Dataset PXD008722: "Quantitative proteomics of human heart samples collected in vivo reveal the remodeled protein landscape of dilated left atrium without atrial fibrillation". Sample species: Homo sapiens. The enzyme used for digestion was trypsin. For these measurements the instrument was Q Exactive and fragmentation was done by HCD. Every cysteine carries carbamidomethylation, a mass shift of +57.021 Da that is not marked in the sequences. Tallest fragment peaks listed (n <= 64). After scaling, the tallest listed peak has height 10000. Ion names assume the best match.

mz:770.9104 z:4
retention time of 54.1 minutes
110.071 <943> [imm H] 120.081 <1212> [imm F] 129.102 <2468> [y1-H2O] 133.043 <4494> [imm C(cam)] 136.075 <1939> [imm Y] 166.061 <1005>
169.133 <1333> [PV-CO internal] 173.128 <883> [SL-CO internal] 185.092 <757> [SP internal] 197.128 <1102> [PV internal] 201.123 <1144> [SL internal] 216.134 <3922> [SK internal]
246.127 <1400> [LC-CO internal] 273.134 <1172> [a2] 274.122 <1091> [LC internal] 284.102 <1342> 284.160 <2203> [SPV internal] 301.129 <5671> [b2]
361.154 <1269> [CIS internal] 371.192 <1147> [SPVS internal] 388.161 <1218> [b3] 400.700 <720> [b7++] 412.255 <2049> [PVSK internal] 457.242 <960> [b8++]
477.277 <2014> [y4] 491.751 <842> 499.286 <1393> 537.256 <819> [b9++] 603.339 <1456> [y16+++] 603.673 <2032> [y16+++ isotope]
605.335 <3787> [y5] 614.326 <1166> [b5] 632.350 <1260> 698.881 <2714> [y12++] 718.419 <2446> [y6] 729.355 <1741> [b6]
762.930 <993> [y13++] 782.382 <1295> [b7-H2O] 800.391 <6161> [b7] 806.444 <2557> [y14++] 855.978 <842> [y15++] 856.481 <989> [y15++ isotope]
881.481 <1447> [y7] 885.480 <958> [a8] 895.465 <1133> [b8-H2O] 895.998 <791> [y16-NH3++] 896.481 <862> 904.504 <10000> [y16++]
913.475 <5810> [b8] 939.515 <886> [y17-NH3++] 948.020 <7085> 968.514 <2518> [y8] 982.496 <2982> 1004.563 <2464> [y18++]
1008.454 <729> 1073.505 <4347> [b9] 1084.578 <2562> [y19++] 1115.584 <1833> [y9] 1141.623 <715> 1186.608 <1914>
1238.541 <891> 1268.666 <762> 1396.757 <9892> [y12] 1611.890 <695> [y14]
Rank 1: YHSLLDALCISPVSKPLAFSYLQSSRK
Match probability: 99%
Modifications: only the fixed ones; Elemental formula: C140H222N36O40S; Theoretical neutral mass: 3079.6165 Da; Mass error: -1.3 ppm; Share of listed intensity explained: 84%; Backbone bonds with an ion: 18 of 26; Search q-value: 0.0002; From protein: Isoform 6 of PDZ and LIM domain protein 5 (PDLIM5, Q96HC4-6); Protein positions: 299-325; Observed mass: 3079.612 Da